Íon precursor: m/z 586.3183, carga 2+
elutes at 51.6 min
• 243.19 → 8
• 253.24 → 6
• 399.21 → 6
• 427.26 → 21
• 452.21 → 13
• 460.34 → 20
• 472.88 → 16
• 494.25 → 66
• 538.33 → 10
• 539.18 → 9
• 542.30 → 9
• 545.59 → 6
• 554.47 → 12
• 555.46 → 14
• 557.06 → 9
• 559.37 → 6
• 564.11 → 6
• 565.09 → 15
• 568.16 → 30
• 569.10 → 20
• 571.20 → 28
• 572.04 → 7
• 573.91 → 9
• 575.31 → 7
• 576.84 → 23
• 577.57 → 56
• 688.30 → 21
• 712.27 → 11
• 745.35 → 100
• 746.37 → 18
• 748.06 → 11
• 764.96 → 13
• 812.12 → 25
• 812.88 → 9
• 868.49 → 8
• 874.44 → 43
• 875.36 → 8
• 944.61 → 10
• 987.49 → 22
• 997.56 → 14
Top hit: LALEGVEK[Formyl]ER
Match confidence: 90%
Mods: formylation on K8 | Elemental formula: C50H86N14O18 | Calculated mass: 1170.6245 Da | Bonds covered: 7 of 9 | Order taken from the database: L1-A2, V6-E7
Annotated peaks:
y3 +K[Formyl]ER: 460.34
y5 +VE: 688.30
y6 +G: 745.35
y7 +E: 874.44
y8 +L: 987.49
y8^2+: 494.25
b4: 427.26
b7 +GVE: 712.27
b8 +K[Formyl]: 868.49
b9 +E: 997.56
y4-18: 571.20
a4: 399.21
p-18^2+: 577.57
y4-18 M+1: 572.04
y6 M+1: 746.37
y7 M+1: 875.36

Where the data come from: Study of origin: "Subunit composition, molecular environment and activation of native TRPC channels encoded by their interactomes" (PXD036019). Species listed for the study: Mus musculus and Rattus norvegicus. Sample conditions: material: brain plasma membrane-enriched fraction; extract: solubilised in ComplexioLyte CL-91. Protease used: trypsin. Fragments were measured at unit resolution, so match them within 0.5 m/z.